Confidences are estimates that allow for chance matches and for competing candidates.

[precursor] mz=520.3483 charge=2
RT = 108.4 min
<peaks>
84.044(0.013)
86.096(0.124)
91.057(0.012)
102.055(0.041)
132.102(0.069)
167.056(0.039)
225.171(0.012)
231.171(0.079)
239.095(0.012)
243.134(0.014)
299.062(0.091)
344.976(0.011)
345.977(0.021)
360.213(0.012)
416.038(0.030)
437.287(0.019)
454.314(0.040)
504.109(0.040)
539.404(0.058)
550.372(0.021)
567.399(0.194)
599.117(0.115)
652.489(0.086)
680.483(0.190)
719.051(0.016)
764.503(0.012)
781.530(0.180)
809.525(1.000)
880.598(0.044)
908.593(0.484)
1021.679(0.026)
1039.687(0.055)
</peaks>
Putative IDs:
  RLIALLEVL, probability 90%
  ILRAILEVL, probability 5%
The evidence is split between these peptides.
Molecular formula: C49H90N12O12
Calculated mass: 1038.6801 Da
Error: +1.9 ppm
Cleavages seen: 5 of 8
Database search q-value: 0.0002
Matched peaks (top candidate): {"y1": 132.102, "y2": 231.171, "y3": 360.213, "b4": 454.314, "b5": 567.399, "b6": 680.483, "b7": 809.525, "b8": 908.593, "b4-17": 437.287, "b5-17": 550.372, "a5": 539.404, "a6": 652.489, "a7": 781.530, "a8": 880.598, "prec": 1039.687, "int(LE)": 243.134, "immonium E-18": 84.044, "immonium L/I": 86.096, "immonium E": 102.055}

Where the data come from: The sample comes from Homo sapiens. Conditions of this sample: run type: fraction series; strain: SK-N-MC expressing HLA-A*02:01; material: cells; health: Ewing sarcoma; treatment: untreated; extract: HLA class I peptides (bb7.2 immunoprecipitation); fraction: 4. A protease was not used on the sample before the peptides were measured. Acquisition instrument: Orbitrap Fusion.